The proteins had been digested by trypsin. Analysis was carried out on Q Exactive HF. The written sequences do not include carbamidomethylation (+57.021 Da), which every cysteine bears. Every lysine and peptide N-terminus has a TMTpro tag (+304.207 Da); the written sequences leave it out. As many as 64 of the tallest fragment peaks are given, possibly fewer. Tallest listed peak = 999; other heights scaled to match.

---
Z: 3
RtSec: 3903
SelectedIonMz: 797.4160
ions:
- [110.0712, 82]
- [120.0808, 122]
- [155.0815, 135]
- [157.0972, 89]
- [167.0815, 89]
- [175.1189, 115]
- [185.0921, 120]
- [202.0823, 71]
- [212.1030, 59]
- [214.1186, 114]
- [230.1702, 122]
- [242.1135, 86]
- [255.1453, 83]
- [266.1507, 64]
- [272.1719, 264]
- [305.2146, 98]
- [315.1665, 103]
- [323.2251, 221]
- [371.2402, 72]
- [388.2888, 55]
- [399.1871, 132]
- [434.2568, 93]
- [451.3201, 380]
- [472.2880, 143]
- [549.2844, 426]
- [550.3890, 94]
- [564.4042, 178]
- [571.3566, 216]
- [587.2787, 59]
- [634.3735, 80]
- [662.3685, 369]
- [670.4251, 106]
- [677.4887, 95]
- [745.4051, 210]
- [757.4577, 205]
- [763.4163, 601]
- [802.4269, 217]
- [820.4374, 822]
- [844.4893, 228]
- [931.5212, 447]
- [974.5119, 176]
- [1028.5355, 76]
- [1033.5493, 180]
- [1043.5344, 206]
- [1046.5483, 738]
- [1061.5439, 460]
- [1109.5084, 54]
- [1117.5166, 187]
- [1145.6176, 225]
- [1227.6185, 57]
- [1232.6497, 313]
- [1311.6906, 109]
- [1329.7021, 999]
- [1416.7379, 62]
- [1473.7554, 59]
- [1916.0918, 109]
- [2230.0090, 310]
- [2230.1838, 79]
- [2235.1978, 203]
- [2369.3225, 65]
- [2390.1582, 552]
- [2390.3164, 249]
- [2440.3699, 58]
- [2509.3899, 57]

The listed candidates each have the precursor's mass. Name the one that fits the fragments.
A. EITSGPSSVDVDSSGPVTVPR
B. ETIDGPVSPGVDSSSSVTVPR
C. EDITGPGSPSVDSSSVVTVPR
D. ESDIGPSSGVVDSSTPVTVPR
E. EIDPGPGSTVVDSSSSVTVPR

Answer C: EDITGPGSPSVDSSSVVTVPR. Matched b and y ions: 6 for A, 9 for B, 22 for C, 6 for D and 8 for E.

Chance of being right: 99%
Annotated peaks:
mz,ion
155.08,int(GP)
157.10,int(SP-CO)
167.08,int(SP-H2O)
175.12,y1
185.09,int(SP)
212.10,int(GPG)
242.11,int(PGS)
255.15,y2-NH3
272.17,y2
305.21,cleaved tag
371.24,y3
399.19,int(PSVD)
434.26,b1
472.29,y4
549.28,b2
571.36,y5
634.37,a3
662.37,b3
670.43,y6
745.41,b4-H2O
757.46,y7
763.42,b4
802.43,b5-H2O
820.44,b5
844.49,y8
931.52,y9
974.51,b7
1028.54,y10-H2O
1033.55,a8
1043.53,b8-H2O
1046.55,y10
1061.54,b8
1145.62,y11
1227.62,b10-H2O
1232.65,y12
1311.69,y13-H2O
1329.70,y13
1416.74,y14
1473.76,y15